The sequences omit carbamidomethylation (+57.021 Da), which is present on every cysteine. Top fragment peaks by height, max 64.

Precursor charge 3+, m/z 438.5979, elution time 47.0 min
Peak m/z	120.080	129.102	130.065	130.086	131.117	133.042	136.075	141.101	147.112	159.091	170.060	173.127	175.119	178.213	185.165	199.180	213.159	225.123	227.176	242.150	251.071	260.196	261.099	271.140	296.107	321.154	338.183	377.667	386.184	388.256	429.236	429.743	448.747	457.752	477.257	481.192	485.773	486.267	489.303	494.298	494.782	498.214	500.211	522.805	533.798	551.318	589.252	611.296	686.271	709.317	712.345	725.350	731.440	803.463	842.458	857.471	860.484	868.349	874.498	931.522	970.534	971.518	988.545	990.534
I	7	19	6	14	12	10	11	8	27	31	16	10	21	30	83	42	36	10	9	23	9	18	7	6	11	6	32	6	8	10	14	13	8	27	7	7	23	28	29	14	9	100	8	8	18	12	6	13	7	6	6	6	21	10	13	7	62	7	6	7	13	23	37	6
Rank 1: VLIQEK(gg)TQLK
Est. probability: 99%
Modifications: a diglycine remnant of ubiquitin on K6 | Chemical formula: C58H104N16O18 | Error: +0.3 ppm | Intensity explained: 48% | Backbone bonds with an ion: 8 of 9 | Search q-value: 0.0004 | From protein: Isoleucine--tRNA ligase, cytoplasmic (IARS1, P41252) | Location: 1052-1061 | Residues the ladder does not order: V1-L2
Peak assignments:
129.102,y1-H2O+
130.086,y1-NH3+
147.112,y1+
185.165,a2+
199.180,int(LI-CO)
213.159,b2+
227.176,int(LI)
242.150,int(IQ)
260.196,y2+
388.256,y3+
485.773,y7-H2O++
486.267,y7-NH3++
489.303,y4+
494.782,y7++
551.318,y8++
731.440,y5+
860.484,y6+
970.534,y7-H2O+
971.518,y7-NH3+
988.545,y7+

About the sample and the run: Derived from Homo sapiens. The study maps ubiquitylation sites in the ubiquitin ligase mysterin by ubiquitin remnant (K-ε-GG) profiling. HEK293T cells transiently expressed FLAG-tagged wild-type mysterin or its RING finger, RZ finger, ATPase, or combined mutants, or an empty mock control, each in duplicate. Sample conditions: strain: HEK293T; material: cells; genotype: mysterin RING finger mutant (H4014N) overexpression; extract: K-ε-GG ubiquitin remnant peptide enrichment. The peptides come from proteins digested with trypsin. MS/MS on Orbitrap Fusion Lumos, fragmentation by HCD.